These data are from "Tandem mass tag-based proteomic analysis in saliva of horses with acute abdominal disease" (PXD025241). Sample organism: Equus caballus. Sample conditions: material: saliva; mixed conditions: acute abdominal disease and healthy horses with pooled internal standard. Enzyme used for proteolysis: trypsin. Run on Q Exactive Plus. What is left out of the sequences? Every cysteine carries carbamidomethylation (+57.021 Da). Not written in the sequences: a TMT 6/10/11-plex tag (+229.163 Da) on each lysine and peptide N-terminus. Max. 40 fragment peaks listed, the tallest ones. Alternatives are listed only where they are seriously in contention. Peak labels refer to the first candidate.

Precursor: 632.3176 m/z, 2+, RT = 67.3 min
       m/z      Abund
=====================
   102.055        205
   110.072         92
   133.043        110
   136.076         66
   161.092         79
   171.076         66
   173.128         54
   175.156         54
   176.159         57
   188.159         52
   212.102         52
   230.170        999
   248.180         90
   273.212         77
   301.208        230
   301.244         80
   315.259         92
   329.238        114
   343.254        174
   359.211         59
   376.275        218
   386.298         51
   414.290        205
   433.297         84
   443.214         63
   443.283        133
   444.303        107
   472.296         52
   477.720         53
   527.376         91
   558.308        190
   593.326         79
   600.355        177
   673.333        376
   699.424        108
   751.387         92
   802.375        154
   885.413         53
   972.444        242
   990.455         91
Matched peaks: y2 at 161.092; b3 at 443.283; b4 at 558.308; b5 at 673.333; b6 at 802.375; b8 at 990.455; b7-18 at 885.413; b8-18 at 972.444; imm. E at 102.055; intact tag at 230.170
Interpretation: GGVDDETSLAA
ID confidence: 99%
PTMs: only the fixed ones
Chemical formula: C49[13C]4H87N12[15N]O22
Calculated mass: 1262.6193 Da
Bond coverage: 6 of 10
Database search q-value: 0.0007
Observed mass: 1262.621 Da
Termini: one end was not made by the enzyme
Order not fixed by the main ion series: G1-V3, T7-S8